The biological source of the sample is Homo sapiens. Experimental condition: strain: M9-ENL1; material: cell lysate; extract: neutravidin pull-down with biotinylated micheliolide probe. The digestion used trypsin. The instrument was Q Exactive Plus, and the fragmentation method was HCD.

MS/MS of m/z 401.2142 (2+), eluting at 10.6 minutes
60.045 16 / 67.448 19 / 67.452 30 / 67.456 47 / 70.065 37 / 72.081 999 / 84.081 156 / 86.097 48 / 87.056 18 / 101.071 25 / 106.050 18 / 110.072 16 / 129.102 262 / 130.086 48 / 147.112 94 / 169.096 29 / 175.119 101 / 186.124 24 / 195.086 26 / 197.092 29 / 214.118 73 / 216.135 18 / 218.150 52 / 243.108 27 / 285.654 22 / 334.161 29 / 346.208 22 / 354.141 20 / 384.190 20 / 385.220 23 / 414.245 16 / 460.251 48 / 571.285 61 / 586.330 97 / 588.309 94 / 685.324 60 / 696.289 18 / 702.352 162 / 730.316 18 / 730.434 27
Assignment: VNQNQAK 0.99
PTMs: none
Formula: C32H56N12O12
Calculated monoisotopic mass: 800.4141 Da
Precursor mass error: -0.3 ppm
Bond coverage: 6 of 6
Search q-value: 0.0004
Taxon: Homo sapiens
Measured neutral mass: 800.414 Da
Order not fixed by the main ion series: none
Peak assignments: 147.112 is y1, 218.150 is y2, 346.208 is y3, 460.251 is y4, 588.309 is y5, 702.352 is y6, 214.118 is b2, 129.102 is y1-H2O, 130.086 is y1-NH3, 571.285 is y5-NH3, 685.324 is y6-NH3, 197.092 is b2-NH3, 186.124 is a2, 243.108 is NQ internal, 72.081 is imm. V, 84.081 is imm. K-NH3, 87.056 is imm. N, 101.071 is imm. Q